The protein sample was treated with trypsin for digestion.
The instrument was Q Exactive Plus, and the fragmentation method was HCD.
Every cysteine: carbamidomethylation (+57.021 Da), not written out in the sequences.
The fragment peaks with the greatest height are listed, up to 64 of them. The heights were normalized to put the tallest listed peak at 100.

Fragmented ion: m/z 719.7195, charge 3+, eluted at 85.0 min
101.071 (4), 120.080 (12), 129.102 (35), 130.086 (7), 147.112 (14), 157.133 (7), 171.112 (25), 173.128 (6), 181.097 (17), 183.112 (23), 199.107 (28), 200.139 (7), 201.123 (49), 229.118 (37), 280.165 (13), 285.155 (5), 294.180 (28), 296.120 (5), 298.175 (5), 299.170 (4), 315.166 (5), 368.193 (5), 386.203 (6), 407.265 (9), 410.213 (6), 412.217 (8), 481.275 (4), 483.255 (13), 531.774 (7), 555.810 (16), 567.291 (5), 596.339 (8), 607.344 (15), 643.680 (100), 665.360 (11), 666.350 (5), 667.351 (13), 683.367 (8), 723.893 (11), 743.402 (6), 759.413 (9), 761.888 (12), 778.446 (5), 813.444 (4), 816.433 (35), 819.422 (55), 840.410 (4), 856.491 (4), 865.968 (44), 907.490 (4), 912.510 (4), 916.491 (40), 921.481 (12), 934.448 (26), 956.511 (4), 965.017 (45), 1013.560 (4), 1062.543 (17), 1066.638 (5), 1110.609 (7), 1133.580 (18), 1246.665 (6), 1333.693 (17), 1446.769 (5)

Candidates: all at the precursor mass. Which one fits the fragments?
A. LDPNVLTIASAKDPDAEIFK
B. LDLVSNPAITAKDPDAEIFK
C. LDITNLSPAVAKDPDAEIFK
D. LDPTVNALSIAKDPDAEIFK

Answer: D

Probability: 99%
Fragment assignments: y18^3+ 643.680, y7 819.422, a2 201.123, y18^2+ 965.017, y16^2+ 865.968, y17^2+ 916.491, b2 229.118, y15^2+ 816.433, y1-18 129.102, int. PT 199.107, y2 294.180, y8 934.448, int. PT-28 171.112, y10 1133.580, int. PT-18 181.097, y12 1333.693, y9 1062.543, y5 607.344, y1 147.112, y12^2+ 667.351, int. PTVNA 483.255, F immonium 120.080, y13^2+ 723.893, y14^2+ 759.413, y3 407.265, int. PTVN 412.217, int. PTVNAL 596.339, y9^2+ 531.774, int. AK 200.139, y1-17 130.086, y11 1246.665, int. TVNA 386.203, y7^2+ 410.213, y13 1446.769, int. VNA 285.155, y10^2+ 567.291, a3 298.175, int. TVN 315.166, int. NAL 299.170, y18-17^2+ 956.511, y17-18^2+ 907.490